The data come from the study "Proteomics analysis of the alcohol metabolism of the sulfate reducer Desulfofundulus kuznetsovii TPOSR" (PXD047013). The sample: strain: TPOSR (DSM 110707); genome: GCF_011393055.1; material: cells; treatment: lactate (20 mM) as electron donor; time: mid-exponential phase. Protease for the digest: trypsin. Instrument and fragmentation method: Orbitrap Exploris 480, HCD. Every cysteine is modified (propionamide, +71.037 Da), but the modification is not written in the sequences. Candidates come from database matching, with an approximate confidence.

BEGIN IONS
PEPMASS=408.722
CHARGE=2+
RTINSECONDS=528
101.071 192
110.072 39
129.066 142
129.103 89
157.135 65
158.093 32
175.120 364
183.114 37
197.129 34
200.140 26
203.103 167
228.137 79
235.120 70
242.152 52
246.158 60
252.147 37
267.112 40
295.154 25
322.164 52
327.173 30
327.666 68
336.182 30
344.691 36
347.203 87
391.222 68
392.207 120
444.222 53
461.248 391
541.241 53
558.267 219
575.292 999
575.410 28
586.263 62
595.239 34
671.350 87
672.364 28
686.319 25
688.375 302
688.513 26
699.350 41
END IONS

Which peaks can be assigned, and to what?
175.120 is y1, 246.158 is y2, 347.203 is y3, 461.248 is y4, 575.292 is y5, 688.375 is y6, 344.691 is y6²⁺, 129.066 is b2, 242.152 is b3, 158.093 is y1-NH3, 444.222 is y4-NH3, 558.267 is y5-NH3, 671.350 is y6-NH3, 336.182 is y6-NH3²⁺, 101.071 is a2, 200.140 is int(LN-CO), 228.137 is int(LN)

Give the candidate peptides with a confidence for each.
GALNNTAR (near certain, 99%)